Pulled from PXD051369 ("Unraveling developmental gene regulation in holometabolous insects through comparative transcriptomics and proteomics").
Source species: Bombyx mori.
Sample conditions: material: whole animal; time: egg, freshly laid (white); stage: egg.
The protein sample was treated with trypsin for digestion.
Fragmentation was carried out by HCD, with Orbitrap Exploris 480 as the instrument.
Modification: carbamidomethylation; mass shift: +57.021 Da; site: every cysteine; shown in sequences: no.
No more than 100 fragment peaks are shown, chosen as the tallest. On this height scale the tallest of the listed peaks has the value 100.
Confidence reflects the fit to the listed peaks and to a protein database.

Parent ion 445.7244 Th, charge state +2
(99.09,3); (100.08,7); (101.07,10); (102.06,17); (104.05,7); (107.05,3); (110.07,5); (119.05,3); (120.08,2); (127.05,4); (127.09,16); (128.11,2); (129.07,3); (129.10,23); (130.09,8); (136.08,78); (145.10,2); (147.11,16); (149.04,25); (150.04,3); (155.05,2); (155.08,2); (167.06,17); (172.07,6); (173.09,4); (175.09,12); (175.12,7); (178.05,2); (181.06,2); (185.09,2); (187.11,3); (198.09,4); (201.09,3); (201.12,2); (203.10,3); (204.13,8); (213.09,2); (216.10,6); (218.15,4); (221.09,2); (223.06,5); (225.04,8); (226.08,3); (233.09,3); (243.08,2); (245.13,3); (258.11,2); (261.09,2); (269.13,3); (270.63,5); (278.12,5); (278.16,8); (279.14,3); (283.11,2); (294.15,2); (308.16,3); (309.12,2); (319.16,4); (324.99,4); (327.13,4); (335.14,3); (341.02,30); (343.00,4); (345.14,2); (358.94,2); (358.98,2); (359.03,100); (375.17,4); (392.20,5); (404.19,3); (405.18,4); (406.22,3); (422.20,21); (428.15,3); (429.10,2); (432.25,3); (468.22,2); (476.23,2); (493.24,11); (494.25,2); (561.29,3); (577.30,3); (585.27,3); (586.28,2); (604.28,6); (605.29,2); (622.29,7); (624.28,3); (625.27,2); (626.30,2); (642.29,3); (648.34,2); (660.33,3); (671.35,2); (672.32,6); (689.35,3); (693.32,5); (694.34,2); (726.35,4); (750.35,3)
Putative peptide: GNAAEMVAK
Match confidence: fairly confident, 90%
Modified residues: none
Molecular formula: C36H63N11O13S
Theoretical neutral mass: 889.4328 Da
Precursor mass error: +1.7 ppm
Bond coverage: 5 of 8
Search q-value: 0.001
Source protein: Protein sly1 homolog (A0A8R2AJ49)
Protein positions: 204-212
Peak assignments:
102.06	Imm-E
104.05	Imm-M
129.10	y1-H2O
130.09	y1-NH3
147.11	y1
155.05	b2-NH3
172.07	b2
201.12	y2-NH3
218.15	y2
226.08	b3-NH3
577.30	y5
648.34	y6